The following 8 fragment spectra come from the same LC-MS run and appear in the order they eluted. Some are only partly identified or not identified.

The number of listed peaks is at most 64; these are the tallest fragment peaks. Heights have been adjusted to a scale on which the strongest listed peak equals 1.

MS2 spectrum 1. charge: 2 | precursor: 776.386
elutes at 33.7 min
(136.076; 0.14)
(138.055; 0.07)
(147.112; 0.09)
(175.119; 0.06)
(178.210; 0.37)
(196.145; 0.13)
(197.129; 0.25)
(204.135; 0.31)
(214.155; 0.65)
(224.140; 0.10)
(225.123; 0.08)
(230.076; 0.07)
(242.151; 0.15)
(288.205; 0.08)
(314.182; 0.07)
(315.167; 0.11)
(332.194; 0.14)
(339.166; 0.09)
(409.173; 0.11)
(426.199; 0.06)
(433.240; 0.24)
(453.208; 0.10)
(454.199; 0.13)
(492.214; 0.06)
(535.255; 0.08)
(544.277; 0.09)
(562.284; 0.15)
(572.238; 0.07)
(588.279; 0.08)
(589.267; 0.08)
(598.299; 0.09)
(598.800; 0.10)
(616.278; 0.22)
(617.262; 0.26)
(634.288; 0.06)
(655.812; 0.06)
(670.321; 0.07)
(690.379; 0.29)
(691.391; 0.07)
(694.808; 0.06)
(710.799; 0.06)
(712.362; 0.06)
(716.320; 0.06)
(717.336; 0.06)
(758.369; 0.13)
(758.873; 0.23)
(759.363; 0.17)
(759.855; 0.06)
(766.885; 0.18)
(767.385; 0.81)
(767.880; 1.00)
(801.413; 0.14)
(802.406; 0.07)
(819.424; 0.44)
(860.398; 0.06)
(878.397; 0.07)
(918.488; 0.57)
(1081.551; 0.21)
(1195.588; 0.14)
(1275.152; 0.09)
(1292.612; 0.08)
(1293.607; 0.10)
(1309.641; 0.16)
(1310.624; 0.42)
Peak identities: 147.112 -> y1 | 204.135 -> y2 | 332.194 -> y3 | 433.240 -> y4 | 562.284 -> y5 | 690.379 -> y6 | 819.424 -> y7 | 918.488 -> y8 | 1081.551 -> y9 | 1195.588 -> y10 | 598.299 -> y10(2+) | 1310.624 -> y11 | 655.812 -> y11(2+) | 712.362 -> y12(2+) | 242.151 -> b2 | 634.288 -> b5 | 314.182 -> y3-H2O | 315.167 -> y3-NH3 | 544.277 -> y5-H2O | 801.413 -> y7-H2O | 802.406 -> y7-NH3 | 1292.612 -> y11-H2O | 1293.607 -> y11-NH3 | 224.140 -> b2-H2O | 225.123 -> b2-NH3 | 339.166 -> b3-H2O | 453.208 -> b4-H2O | 454.199 -> b4-NH3 | 616.278 -> b5-H2O | 617.262 -> b5-NH3 | 716.320 -> b6-NH3 | 214.155 -> a2 | 767.385 -> p-H2O(2+) | 767.880 -> p-NH3(2+) | 230.076 -> internal N(+0.98)N | 136.076 -> imm Y | 598.800 -> y10(2+)+i
Suggested sequence: QIN(+0.98)NYVEKETQGK
Posterior probability: 0.98
Share of listed intensity explained: 73% | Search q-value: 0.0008

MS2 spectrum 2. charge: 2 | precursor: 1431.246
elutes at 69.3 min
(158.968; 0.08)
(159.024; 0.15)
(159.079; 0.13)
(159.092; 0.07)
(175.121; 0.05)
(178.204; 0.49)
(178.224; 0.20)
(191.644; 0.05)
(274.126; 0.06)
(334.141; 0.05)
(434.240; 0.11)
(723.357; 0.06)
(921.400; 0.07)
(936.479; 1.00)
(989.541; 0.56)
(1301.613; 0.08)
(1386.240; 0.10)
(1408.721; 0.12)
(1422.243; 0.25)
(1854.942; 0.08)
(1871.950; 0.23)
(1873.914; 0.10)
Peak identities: 175.121 -> y1 | 434.240 -> y4 | 921.400 -> y8 | 1871.950 -> y16 | 936.479 -> y16(2+) | 989.541 -> b8 | 1854.942 -> y16-NH3 | 1422.243 -> p-NH3(2+)
Suggested sequence: LKNKLNYDPTIRPIC(+57.02)LPC(+57.02)TEGTTR at M+1
Posterior probability: 0.60

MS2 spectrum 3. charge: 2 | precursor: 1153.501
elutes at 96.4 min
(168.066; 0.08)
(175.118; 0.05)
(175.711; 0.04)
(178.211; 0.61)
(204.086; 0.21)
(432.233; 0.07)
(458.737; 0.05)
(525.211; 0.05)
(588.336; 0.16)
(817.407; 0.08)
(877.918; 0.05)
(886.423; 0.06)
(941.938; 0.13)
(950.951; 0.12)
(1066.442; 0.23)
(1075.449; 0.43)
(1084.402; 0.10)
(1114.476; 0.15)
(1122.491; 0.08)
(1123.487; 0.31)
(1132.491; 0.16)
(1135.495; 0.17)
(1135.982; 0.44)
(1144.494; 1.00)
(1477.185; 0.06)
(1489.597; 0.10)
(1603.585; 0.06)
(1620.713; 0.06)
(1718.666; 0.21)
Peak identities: 175.118 -> y1 | 432.233 -> y3 | 588.336 -> y4 | 817.407 -> y7 | 886.423 -> y14(2+) | 950.951 -> y15(2+) | 1084.402 -> b8 | 1489.597 -> b11 | 1718.666 -> b14 | 1066.442 -> b17(2+) | 877.918 -> y14-NH3(2+) | 941.938 -> y15-H2O(2+) | 1144.494 -> p-H2O(2+)
Suggested sequence: C(+39.99)FDETRYEYLEGGDRWAR
Posterior probability: 0.40

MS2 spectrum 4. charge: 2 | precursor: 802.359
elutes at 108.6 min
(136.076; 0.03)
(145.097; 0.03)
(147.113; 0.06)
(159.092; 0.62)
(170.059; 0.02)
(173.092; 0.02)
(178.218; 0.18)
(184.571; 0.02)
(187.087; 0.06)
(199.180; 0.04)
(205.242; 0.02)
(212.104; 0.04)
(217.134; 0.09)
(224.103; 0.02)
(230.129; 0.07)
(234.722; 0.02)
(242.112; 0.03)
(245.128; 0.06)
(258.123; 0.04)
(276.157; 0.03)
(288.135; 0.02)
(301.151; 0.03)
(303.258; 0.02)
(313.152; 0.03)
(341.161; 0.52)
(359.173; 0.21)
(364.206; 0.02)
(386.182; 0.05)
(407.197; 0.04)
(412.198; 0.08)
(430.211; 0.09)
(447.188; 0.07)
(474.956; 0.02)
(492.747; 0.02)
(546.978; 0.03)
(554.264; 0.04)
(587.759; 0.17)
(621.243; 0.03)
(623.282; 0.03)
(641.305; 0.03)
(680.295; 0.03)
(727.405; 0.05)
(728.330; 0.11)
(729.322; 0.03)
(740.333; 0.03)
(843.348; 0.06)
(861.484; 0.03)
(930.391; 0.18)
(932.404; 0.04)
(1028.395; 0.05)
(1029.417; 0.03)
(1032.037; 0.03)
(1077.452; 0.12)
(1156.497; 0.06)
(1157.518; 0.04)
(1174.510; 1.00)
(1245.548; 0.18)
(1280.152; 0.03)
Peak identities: 147.113 -> y1 | 276.157 -> y2 | 407.197 -> y3 | 554.264 -> y4 | 641.305 -> y5 | 728.330 -> y6 | 843.348 -> y7 | 930.391 -> y8 | 1077.452 -> y9 | 1174.510 -> y10 | 587.759 -> y10(2+) | 1245.548 -> y11 | 623.282 -> y11(2+) | 173.092 -> b2 | 359.173 -> b3 | 430.211 -> b4 | 1156.497 -> y10-H2O | 341.161 -> b3-H2O | 412.198 -> b4-H2O | 145.097 -> a2 | 217.134 -> internal PF-CO | 230.129 -> internal WA-CO | 245.128 -> internal PF | 258.123 -> internal WA | 288.135 -> internal TW | 447.188 -> internal PFSD | 159.092 -> imm W
Suggested sequence: ATWAPFSDSSFMEK
Posterior probability: 0.75

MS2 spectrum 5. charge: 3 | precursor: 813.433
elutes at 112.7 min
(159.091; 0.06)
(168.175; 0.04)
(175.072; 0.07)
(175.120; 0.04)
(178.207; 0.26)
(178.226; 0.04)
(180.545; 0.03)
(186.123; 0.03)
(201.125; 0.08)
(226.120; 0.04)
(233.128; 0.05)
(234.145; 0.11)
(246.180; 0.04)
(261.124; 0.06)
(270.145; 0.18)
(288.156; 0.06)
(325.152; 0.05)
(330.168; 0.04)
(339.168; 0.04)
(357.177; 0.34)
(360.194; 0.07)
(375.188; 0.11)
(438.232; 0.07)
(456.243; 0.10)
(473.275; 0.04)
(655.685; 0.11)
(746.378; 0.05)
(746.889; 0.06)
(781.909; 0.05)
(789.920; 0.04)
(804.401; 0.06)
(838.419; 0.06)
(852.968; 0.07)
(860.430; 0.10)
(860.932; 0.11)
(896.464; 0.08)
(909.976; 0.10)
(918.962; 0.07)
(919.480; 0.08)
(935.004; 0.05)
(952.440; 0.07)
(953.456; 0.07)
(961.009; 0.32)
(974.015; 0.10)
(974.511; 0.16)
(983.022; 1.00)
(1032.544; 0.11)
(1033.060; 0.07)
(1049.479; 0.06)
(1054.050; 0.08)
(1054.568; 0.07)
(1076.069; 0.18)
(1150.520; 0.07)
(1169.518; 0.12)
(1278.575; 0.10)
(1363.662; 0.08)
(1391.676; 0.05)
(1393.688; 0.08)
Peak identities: 246.180 -> y2 | 1393.688 -> y12 | 746.889 -> y13(2+) | 852.968 -> y15(2+) | 1076.069 -> y19(2+) | 175.072 -> b2 | 288.156 -> b3 | 375.188 -> b4 | 983.022 -> b18(2+) | 1032.544 -> b19(2+) | 974.511 -> y17-NH3(2+) | 270.145 -> b3-H2O | 357.177 -> b4-H2O | 456.243 -> b5-H2O | 974.015 -> b18-H2O(2+) | 201.125 -> internal SL | 233.128 -> internal PY-CO | 261.124 -> internal PY | 360.194 -> internal VPY | 473.275 -> internal PYVI
Suggested sequence: SSLSVPYVIVPLKTGQQEVEVK plus a calcium ion in place of two protons (+37.947 Da), site not determined
Posterior probability: 0.40

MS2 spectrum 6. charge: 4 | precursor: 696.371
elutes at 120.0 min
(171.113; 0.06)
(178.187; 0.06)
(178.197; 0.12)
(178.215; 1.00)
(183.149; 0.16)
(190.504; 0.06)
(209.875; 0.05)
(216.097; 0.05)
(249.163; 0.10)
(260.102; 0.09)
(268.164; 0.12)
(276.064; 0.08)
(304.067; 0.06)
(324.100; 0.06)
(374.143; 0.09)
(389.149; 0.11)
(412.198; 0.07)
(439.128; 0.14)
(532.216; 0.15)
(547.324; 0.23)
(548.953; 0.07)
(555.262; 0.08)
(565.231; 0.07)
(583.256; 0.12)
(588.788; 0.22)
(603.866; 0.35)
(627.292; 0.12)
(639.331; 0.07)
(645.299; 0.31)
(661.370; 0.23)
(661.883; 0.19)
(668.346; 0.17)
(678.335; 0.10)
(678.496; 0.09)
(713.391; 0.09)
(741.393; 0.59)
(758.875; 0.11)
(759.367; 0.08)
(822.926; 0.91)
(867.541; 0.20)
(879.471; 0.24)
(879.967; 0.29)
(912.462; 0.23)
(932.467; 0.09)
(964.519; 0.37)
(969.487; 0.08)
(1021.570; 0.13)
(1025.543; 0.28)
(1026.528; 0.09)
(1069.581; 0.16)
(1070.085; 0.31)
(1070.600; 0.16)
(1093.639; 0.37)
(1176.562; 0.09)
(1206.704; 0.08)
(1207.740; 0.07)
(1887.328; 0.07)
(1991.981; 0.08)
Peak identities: 867.541 -> y7 | 1093.639 -> y9 | 547.324 -> y9(2+) | 1206.704 -> y10 | 603.866 -> y10(2+) | 661.370 -> y11(2+) | 741.393 -> y12(2+) | 822.926 -> y13(2+) | 548.953 -> y13(3+) | 879.471 -> y14(2+) | 964.519 -> y16(2+) | 1069.581 -> y18(2+) | 713.391 -> y18(3+) | 216.097 -> b3 | 532.216 -> b5 | 645.299 -> b6 | 912.462 -> b9 | 1025.543 -> b10 | 627.292 -> b6-H2O | 171.113 -> internal IG | 260.102 -> internal GW(+15.99) | 268.164 -> internal PIG | 276.064 -> internal C(+57.02)D | 324.100 -> internal YC(+57.02) | 389.149 -> internal C(+57.02)DL | 439.128 -> internal YC(+57.02)D | 879.967 -> y14(2+)+i | 1070.085 -> y18(2+)+i
Suggested sequence: SAGW(+15.99)NIPIGLLYC(+57.02)DLPEPRKPLEK
Posterior probability: 0.70

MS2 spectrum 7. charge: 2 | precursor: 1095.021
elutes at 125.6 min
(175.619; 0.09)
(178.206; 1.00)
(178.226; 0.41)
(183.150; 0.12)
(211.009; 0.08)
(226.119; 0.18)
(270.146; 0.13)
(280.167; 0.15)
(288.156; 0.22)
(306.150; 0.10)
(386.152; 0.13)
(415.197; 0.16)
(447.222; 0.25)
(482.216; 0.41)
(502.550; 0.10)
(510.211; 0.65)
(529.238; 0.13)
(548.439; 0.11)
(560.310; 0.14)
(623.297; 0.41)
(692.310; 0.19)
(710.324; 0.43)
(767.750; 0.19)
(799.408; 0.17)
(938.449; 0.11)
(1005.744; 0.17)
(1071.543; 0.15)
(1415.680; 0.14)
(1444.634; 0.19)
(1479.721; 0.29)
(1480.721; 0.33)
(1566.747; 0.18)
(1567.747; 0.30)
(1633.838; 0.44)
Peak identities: 447.222 -> y4 | 560.310 -> y5 | 1479.721 -> y13 | 1566.747 -> y14 | 510.211 -> b5 | 623.297 -> b6 | 710.324 -> b7 | 692.310 -> b7-H2O | 482.216 -> a5 | 1480.721 -> y13+i | 1567.747 -> y14+i
Suggested sequence: E(-18.01)GFGHLSPTGTTEFWLGNEK
Posterior probability: 0.35

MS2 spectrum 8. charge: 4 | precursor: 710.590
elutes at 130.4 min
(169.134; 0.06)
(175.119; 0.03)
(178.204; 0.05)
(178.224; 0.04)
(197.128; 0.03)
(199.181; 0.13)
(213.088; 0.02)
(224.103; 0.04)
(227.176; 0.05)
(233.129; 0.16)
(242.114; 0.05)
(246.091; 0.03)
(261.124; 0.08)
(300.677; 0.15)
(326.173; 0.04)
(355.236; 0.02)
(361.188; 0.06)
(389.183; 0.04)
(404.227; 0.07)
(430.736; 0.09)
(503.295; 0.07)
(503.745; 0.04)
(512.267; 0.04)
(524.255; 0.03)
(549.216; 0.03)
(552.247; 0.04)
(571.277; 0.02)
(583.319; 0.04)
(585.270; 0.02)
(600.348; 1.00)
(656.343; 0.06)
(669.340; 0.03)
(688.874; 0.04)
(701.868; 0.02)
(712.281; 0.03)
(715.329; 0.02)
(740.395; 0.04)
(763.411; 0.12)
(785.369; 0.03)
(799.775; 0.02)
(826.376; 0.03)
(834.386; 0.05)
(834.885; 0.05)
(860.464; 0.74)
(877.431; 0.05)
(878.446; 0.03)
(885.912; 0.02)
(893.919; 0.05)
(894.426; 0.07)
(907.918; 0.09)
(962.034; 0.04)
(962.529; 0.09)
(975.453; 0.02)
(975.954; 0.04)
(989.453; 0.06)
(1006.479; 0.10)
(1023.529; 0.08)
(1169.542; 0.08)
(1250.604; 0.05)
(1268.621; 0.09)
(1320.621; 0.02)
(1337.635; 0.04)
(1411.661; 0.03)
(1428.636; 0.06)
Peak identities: 175.119 -> y1 | 404.227 -> y3 | 503.295 -> y4 | 600.348 -> y5 | 300.677 -> y5(2+) | 763.411 -> y6 | 860.464 -> y7 | 430.736 -> y7(2+) | 1023.529 -> y8 | 512.267 -> y8(2+) | 227.176 -> b2 | 355.236 -> b3 | 740.395 -> b7 | 1006.479 -> b9 | 1169.542 -> b10 | 1268.621 -> b11 | 1428.636 -> b12 | 583.319 -> y5-NH3 | 989.453 -> b9-NH3 | 1250.604 -> b11-H2O | 199.181 -> a2 | 169.134 -> internal PV-CO | 197.128 -> internal PV | 224.103 -> internal PSG-H2O | 233.129 -> internal YP-CO | 242.114 -> internal PSG | 261.124 -> internal YP | 389.183 -> internal PSGF | 552.247 -> internal PSGFY
Suggested sequence: LLQEGQALEYVC(+57.02)PSGFYPYPVQTR + an aluminium ion in place of three protons (+23.958 Da) (site open)
Posterior probability: 0.90

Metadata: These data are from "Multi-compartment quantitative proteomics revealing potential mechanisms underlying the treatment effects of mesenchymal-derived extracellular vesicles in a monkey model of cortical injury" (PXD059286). Sample: Macaca mulatta. Aged female rhesus monkeys received a cortical injury to the hand area of primary motor cortex and were given intravenous vehicle (PBS) or mesenchymal stromal cell-derived extracellular vesicles; brain tissue, CSF and plasma proteomes were profiled over time. These runs are depleted plasma collected 14 days after injury, before the second infusion, from six monkeys. Experimental condition: material: depleted plasma; health: cortical injury of primary motor cortex; time: 14 days after injury (before second infusion). Protease: trypsin. The fragmentation method was HCD, and the measurements were made on Orbitrap Fusion Lumos.